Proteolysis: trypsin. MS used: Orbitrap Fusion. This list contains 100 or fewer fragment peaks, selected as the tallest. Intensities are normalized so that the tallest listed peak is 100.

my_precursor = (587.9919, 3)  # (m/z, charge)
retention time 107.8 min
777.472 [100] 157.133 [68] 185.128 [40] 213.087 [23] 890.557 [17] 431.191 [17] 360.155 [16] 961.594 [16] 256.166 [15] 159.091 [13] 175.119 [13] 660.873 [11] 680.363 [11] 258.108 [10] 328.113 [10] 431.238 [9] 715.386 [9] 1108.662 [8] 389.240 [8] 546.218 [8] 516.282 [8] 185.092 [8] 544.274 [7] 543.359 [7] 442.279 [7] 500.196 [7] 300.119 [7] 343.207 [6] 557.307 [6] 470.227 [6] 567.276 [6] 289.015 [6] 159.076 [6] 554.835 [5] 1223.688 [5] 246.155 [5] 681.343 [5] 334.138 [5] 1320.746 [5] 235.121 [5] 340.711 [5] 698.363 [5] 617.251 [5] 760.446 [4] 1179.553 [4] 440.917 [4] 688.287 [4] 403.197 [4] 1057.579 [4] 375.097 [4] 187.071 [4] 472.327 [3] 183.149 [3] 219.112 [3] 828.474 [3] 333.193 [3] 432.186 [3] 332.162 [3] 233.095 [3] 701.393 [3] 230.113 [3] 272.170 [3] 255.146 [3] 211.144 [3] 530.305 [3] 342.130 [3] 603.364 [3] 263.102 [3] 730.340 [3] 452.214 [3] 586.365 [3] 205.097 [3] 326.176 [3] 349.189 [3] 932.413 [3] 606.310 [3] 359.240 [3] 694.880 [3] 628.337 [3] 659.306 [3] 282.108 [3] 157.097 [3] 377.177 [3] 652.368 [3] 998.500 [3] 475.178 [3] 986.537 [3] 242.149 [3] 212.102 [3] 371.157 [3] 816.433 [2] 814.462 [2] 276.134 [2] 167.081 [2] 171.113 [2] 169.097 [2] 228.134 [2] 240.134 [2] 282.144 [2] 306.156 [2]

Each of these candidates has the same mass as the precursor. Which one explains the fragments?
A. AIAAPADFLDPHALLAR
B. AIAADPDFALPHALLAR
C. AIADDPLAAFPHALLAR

Pick B, AIAADPDFALPHALLAR.

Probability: 0.99
Fragment assignments:
| m/z | ion |
|---|---|
| 175.119 | y1 |
| 246.155 | y2 |
| 359.240 | y3 |
| 472.327 | y4 |
| 543.359 | y5 |
| 340.711 | y6 2+ |
| 777.472 | y7 |
| 389.240 | y7 2+ |
| 890.557 | y8 |
| 961.594 | y9 |
| 1108.662 | y10 |
| 554.835 | y10 2+ |
| 1223.688 | y11 |
| 1320.746 | y12 |
| 660.873 | y12 2+ |
| 185.128 | b2 |
| 256.166 | b3 |
| 760.446 | y7-NH3 |
| 157.133 | a2 |
| 159.076 | internal AD-CO |
| 183.149 | internal LP-CO |
| 185.092 | internal DP-CO |
| 187.071 | internal AD |
| 211.144 | internal LP |
| 213.087 | internal DP |
| 219.112 | internal FA |
| 258.108 | internal AAD |
| 263.102 | internal DF |
| 306.156 | internal PHA |
| 328.113 | internal DPD |
| 334.138 | internal DFA |
| 360.155 | internal PDF |
| 431.191 | internal PDFA |
| 475.178 | internal DPDF |
| 544.274 | internal PDFAL |
| 603.364 | internal PHALLA |